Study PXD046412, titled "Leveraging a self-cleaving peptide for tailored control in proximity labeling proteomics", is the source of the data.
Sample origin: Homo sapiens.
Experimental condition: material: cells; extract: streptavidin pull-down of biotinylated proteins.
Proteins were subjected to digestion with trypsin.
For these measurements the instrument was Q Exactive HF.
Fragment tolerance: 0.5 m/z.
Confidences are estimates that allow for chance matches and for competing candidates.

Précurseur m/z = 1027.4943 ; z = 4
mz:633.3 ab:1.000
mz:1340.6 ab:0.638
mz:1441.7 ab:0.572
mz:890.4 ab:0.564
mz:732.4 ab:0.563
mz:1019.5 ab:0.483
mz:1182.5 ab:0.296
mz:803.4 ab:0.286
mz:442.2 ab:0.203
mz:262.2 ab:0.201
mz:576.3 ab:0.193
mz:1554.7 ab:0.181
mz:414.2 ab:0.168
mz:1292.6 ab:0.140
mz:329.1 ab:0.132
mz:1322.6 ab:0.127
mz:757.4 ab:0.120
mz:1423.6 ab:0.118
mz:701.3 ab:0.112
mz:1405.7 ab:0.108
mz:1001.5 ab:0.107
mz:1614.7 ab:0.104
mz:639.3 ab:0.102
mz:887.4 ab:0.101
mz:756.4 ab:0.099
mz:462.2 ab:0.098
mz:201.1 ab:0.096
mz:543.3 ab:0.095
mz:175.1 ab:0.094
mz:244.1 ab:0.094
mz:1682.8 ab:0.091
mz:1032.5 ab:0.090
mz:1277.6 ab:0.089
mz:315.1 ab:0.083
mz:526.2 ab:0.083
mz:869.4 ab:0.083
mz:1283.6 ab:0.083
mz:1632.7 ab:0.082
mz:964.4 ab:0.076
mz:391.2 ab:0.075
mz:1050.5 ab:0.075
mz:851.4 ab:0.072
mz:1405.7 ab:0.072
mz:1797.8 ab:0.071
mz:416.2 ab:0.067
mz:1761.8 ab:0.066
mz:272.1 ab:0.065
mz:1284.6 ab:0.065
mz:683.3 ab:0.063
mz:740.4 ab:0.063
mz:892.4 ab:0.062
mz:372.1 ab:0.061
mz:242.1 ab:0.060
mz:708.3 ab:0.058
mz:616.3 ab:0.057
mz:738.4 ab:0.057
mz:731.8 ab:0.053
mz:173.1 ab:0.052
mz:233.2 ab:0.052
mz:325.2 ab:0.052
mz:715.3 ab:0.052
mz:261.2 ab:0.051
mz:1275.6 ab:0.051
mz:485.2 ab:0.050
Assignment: no peptide assigned